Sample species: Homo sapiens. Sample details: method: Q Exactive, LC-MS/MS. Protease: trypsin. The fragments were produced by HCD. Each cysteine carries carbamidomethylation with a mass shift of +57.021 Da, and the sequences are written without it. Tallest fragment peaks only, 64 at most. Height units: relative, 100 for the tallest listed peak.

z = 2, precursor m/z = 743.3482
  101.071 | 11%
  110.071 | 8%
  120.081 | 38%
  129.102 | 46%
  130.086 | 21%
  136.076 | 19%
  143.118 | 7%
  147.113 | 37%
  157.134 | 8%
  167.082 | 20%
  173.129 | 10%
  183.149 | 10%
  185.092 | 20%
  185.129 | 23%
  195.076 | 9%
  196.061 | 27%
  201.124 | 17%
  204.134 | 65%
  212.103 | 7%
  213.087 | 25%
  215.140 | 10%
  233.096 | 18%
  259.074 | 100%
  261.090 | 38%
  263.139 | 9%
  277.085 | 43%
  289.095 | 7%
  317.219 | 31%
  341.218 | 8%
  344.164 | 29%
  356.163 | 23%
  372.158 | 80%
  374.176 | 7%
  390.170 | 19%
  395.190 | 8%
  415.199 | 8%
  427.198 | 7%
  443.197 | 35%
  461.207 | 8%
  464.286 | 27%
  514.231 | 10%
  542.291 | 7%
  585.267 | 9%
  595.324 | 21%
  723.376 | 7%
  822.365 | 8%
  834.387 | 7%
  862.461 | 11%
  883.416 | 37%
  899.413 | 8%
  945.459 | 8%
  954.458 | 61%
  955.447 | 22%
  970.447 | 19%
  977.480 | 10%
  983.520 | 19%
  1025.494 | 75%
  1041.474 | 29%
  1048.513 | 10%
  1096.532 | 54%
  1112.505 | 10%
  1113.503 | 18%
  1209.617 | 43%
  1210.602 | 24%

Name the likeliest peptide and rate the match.
EM(ox)LAAACQMFLGK
Confidence: 0.99

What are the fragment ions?
259.07 b2-H2O, 372.16 b3-H2O, 1025.49 y9, 204.13 y2, 954.46 y8, 1096.53 y10, 129.10 y1-H2O, 277.09 b2, 1209.62 y11, 120.08 immonium F, 883.42 y7, 147.11 y1, 443.20 b4-H2O, 317.22 y3, 464.29 y4, 213.09 b2-CH4SO, 185.13 LA internal, 595.32 y5, 130.09 y1-NH3, 390.17 b3, 101.07 immonium Q, 514.23 b5-H2O, 585.27 b6-H2O, 157.13 LA-CO internal, 461.21 b4, 289.10 CQ internal

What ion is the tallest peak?
The signal at m/z 259.074 is annotated b2-H2O: the first 2 residues (EM), charge 1+ after loss of water.

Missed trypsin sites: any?
No.

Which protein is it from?
Flotillin-1 (FLOT1, O75955), residues 79 to 91.